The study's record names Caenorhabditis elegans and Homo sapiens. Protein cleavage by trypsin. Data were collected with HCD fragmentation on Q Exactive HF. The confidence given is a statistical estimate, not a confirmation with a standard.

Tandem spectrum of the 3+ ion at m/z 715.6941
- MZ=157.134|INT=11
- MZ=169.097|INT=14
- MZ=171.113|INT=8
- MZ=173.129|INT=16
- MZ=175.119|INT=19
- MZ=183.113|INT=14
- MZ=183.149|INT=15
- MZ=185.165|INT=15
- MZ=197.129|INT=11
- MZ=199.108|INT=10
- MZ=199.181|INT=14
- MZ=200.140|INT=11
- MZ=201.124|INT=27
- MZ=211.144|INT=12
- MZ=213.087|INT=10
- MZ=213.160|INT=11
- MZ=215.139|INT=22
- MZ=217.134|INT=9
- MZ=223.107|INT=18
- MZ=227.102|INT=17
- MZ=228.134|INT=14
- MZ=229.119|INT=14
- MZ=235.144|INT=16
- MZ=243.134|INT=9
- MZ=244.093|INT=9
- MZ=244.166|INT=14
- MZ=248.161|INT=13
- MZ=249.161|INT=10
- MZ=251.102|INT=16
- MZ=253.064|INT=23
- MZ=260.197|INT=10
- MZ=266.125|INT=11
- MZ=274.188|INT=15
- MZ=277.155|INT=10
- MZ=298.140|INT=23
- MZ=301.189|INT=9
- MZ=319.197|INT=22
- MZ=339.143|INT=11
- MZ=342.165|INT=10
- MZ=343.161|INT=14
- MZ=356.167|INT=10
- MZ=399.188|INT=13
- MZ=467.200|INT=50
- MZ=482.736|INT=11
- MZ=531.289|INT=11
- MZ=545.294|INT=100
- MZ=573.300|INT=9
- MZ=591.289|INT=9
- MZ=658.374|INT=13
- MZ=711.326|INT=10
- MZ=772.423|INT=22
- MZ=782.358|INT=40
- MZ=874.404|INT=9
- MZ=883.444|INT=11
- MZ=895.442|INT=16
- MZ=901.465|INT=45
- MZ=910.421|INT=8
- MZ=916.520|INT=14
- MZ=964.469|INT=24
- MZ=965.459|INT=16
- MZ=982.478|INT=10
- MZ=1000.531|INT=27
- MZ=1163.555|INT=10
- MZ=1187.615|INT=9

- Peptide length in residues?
  Residues: 19.

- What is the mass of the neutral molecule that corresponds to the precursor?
  Mass (neutral) 2144.060 Da, computed as (m/z − 1.00728) × 3.

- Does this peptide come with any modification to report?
  None.

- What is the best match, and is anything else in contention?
  1. NSHQPFAISYVENLPEATK 99%

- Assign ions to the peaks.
  173.129 internal-IS-CO
183.113 internal-IS-H2O
183.149 internal-LP-CO
199.108 internal-PE-CO
200.140 internal-NL-CO
201.124 internal-IS
211.144 internal-LP
223.107 internal-SY-CO
227.102 internal-PE
228.134 internal-NL
229.119 internal-VE
244.093 internal-EN
248.161 y(2)
251.102 internal-SY
266.125 internal-HQ
298.140 internal-PEA
301.189 y(3)-H2O
319.197 y(3)
339.143 b(3)
343.161 internal-VEN
356.167 b(6)(2+)
399.188 internal-PEAT
467.200 b(4)
482.736 b(9)-H2O(2+)
545.294 y(5)
573.300 y(10)-H2O(2+)
658.374 y(6)
711.326 b(6)
772.423 y(7)
782.358 b(7)
883.444 y(8)-H2O
895.442 b(8)
901.465 y(8)
964.469 b(9)-H2O
965.459 b(9)-NH3
982.478 b(9)
1000.531 y(9)

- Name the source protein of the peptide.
  Fe2OG dioxygenase domain-containing protein (alkb-8, Q9U3P9, Caenorhabditis elegans), residues 114 to 132.